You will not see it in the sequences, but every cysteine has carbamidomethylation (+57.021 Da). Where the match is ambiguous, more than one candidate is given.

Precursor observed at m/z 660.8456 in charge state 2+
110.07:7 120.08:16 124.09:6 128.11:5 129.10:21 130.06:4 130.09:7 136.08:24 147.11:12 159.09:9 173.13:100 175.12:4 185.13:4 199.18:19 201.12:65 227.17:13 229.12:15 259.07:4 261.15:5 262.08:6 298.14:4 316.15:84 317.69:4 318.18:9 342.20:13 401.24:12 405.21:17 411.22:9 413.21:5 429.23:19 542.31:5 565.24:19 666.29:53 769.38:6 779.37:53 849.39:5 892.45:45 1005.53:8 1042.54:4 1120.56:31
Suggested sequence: SIDILITCSGNK
Est. probability: 99%
Chemical formula: C55H97N15O20S | Mass error: +0.9 ppm | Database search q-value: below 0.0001 | Protein: Adenosylhomocysteinase (MEDL_33591, A0A8S3SIQ8) | Residues: 289-300 | Taxon: Mytilus edulis | Stretches of unproven order: S1-I2
Peak labels:
y1: 147.11
y2: 261.15
y3: 318.18
y4: 405.21
y5: 565.24
y6: 666.29
y7: 779.37
y8: 892.45
y9: 1005.53
y10: 1120.56
b2: 201.12
b3: 316.15
b4: 429.23
b5: 542.31
y1-H2O: 129.10
y1-NH3: 130.09
b3-H2O: 298.14
b4-H2O: 411.22
a2: 173.13
a4: 401.24
IL-CO internal: 199.18
IL internal: 227.17
ID internal: 229.12
TC internal: 262.08
IDI internal: 342.20

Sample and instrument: This sample is of Mytilus edulis origin. Sample conditions: material: digestive gland mitochondria; extract: phosphoprotein enrichment; treatment: normoxic control. The protease used was trypsin. Measurements were performed with Q Exactive as the instrument.